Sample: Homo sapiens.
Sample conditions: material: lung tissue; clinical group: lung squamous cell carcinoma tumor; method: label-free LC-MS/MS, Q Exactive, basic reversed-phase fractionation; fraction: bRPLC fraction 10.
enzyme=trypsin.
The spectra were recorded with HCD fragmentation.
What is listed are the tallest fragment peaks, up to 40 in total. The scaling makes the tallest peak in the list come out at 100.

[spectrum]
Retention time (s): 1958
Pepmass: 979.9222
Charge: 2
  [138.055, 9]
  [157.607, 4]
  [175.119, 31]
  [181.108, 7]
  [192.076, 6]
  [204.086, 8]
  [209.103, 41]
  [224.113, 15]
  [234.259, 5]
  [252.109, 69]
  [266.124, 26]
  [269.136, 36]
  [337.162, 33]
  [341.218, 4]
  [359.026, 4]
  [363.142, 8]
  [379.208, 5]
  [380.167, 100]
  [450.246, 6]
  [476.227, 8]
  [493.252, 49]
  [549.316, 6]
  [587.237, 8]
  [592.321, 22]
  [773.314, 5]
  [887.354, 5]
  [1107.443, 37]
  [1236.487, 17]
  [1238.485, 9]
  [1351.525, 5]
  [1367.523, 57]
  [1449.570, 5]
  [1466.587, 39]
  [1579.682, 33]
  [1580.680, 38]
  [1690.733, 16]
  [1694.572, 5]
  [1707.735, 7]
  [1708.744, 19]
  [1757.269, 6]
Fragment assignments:
175.119: y1
587.237: y4
773.314: y5
887.354: y6
1107.443: y8
1236.487: y9
1367.523: y10
1466.587: y11
1579.682: y12
1707.735: y13
252.109: b2
380.167: b3
493.252: b4
592.321: b5
1449.570: y11-NH3
363.142: b3-NH3
476.227: b4-NH3
224.113: a2
266.124: int. HQ
341.218: int. QLV
379.208: int. HQL
1580.680: y12 M+1
Putative peptide: (+43.01)-AHQLVMEGYNWC(+57.02)HDR
Confidence in the match: high
Modifications: carbamylation on the N-terminus and carbamidomethylation on C12; Monoisotopic mass: 1957.8312 Da; Error: -0.7 ppm; Explained intensity: 72%; Bonds covered: 10 of 14; Measured neutral mass: 1957.830 Da